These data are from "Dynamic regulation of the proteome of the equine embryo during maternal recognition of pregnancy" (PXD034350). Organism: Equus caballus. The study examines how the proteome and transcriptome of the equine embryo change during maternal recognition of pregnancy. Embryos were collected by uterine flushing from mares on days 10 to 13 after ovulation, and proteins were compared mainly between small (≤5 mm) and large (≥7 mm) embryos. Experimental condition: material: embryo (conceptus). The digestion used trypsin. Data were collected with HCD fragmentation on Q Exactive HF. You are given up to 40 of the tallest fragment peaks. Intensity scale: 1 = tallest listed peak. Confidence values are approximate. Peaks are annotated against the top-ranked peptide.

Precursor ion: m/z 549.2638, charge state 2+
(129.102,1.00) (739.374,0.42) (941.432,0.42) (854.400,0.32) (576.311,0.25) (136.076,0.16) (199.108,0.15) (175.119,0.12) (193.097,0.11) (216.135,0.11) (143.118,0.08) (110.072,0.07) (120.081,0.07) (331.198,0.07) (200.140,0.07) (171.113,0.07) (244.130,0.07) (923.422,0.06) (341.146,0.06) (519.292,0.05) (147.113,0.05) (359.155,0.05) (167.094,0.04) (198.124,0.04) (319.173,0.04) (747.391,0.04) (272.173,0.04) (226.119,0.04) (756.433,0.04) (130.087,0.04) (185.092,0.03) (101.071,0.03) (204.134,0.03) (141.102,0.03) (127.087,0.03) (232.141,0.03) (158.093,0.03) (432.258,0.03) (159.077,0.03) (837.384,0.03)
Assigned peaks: 175.12 is y1, 232.14 is y2, 319.17 is y3, 432.26 is y4, 519.29 is y5, 576.31 is y6, 739.37 is y7, 854.40 is y8, 941.43 is y9, 244.13 is b2, 359.16 is b3, 158.09 is y1-NH3, 226.12 is b2-H2O, 341.15 is b3-H2O, 129.10 is a1, 216.14 is a2, 136.08 is immonium Y
ID: [+57.0215]-VSDYGSLSGR, 0.85; else another sequence or form, 0.15
Neutral mass: 1096.513 Da